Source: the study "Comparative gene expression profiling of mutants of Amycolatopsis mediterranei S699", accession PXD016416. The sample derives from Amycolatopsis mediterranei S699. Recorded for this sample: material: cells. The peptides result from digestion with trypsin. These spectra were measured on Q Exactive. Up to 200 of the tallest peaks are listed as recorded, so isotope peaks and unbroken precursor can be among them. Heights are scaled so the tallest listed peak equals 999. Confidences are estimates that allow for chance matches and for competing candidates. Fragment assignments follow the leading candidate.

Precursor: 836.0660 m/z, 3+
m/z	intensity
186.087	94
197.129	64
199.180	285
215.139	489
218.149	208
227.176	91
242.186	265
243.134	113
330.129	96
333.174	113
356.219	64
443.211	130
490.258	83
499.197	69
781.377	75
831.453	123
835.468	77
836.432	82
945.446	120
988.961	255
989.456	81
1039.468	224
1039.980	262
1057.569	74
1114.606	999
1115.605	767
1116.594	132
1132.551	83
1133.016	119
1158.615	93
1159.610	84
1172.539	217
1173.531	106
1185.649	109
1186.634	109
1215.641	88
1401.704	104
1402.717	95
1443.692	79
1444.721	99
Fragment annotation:
| m/z | ion |
|---|---|
| 215.14 | a2 |
| 218.15 | y2 |
| 243.13 | b2 |
| 333.17 | y3 |
| 781.38 | y13 2+ |
| 945.45 | b8 |
| 988.96 | y17 2+ |
| 989.46 | y17 2+ M+1 |
| 1039.47 | y18 2+ |
| 1172.54 | y10 |
Potential peptides: {"ELWTSDNVNFKGDYYELVDAK": "90%"}
PTMs: none; Molecular formula: C114H164N26O38; Error: +2.5 ppm; Bonds covered: 7 of 20; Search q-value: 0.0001; Protein match: F420-dependent glucose-6-phosphate dehydrogenase (fgd, A0A9R0NWI9); Protein positions: 138-158; Neutral mass: 2505.176 Da
Looks chimeric with: IIEEAPSVLLDDVTR [z=2] - b2 227.18, b3 356.22, y4 490.26, y7 831.45, y10 1114.61, y11 1185.65